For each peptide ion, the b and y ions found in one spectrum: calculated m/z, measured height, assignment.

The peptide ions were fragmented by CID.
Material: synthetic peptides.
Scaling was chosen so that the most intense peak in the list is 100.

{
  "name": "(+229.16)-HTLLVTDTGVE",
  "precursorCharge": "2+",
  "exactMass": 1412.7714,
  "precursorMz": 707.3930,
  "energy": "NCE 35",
  "peaks": [[247.129, 1, "y2+"], [397.260, 1, "b5++"], [405.198, 5, "y4+"], [447.784, 2, "b6++"], [505.298, 14, "b7++"], [520.225, 2, "y5+"], [555.821, 25, "b8++"], [581.361, 6, "b3+"], [584.332, 100, "b9++"], [621.273, 12, "y6+"], [633.866, 71, "b10++"], [694.445, 10, "b4+"], [720.341, 1, "y7+"], [793.513, 33, "b5+"], [833.425, 2, "y8+"], [894.561, 11, "b6+"], [1009.588, 13, "b7+"], [1110.636, 4, "b8+"], [1167.657, 6, "b9+"]]
}

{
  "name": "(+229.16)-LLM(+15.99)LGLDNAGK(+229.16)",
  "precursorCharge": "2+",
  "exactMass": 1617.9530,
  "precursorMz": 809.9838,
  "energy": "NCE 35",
  "peaks": [[343.254, 21, "b1+"], [376.276, 9, "y1+"], [433.297, 16, "y2+"], [456.338, 29, "b2+"], [504.334, 10, "y3+"], [603.374, 20, "b3+"], [618.377, 100, "y4+"], [716.458, 21, "b4+"], [733.404, 23, "y5+"], [773.479, 7, "b5+"], [846.488, 10, "y6+"], [886.563, 10, "b6+"], [903.510, 40, "y7+"], [1001.590, 52, "b7+"], [1016.594, 22, "y8+"], [1115.633, 5, "b8+"], [1163.629, 14, "y9+"], [1186.670, 8, "b9+"], [1243.692, 5, "b10+"], [1276.713, 15, "y10+"]]
}

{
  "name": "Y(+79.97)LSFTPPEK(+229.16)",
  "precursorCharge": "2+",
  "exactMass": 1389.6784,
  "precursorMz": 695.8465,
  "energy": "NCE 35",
  "peaks": [[350.216, 8, "y4++"], [357.121, 7, "b2+"], [376.276, 10, "y1+"], [400.739, 2, "y5++"], [444.153, 7, "b3+"], [474.274, 3, "y6++"], [505.318, 3, "y2+"], [517.790, 4, "y7++"], [574.332, 3, "y8++"], [591.221, 3, "b4+"], [602.371, 17, "y3+"], [699.424, 100, "y4+"], [789.322, 2, "b6+"], [800.472, 22, "y5+"], [947.540, 4, "y6+"], [1015.417, 2, "b8+"], [1034.572, 3, "y7+"]]
}